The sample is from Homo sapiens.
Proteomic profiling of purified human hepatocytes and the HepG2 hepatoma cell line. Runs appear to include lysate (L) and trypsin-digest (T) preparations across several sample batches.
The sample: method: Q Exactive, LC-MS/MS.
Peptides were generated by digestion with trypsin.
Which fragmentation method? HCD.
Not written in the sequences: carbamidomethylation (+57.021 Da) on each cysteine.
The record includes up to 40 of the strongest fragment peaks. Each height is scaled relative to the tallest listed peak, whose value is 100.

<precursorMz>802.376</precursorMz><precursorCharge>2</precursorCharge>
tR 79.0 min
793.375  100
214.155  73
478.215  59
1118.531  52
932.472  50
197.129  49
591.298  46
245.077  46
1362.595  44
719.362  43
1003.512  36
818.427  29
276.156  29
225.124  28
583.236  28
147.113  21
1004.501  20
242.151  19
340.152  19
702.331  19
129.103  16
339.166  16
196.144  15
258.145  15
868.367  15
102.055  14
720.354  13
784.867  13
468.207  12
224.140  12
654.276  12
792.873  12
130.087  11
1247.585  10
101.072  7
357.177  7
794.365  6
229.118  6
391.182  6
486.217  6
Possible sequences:
1. QLDEN(deam)ANVQLSDEK | very strong, 98%
Chemical formula: C65H106N18O29; Calculated mass: 1602.7373 Da; Organism: Homo sapiens; Measured neutral mass: 1602.737 Da; Stretches of unproven order: Q1-L2
Matched peaks:
- y1, 147.113
- y2, 276.156
- y3, 391.182
- y4, 478.215
- y5, 591.298
- y6, 719.362
- y7, 818.427
- y8, 932.472
- y9, 1003.512
- y10, 1118.531
- y11, 1247.585
- y12, 1362.595
- b2, 242.151
- b3, 357.177
- b4, 486.217
- y1-H2O, 129.103
- y1-NH3, 130.087
- y2-H2O, 258.145
- y6-NH3, 702.331
- b2-H2O, 224.140
- b2-NH3, 225.124
- b3-H2O, 339.166
- b3-NH3, 340.152
- b4-H2O, 468.207
- b5-H2O, 583.236
- b6-H2O, 654.276
- b8-NH3, 868.367
- a1, 101.072
- a2, 214.155
- p-H2O++, 793.375
- int(LD), 229.118
- int(DE), 245.077
- imm. E, 102.055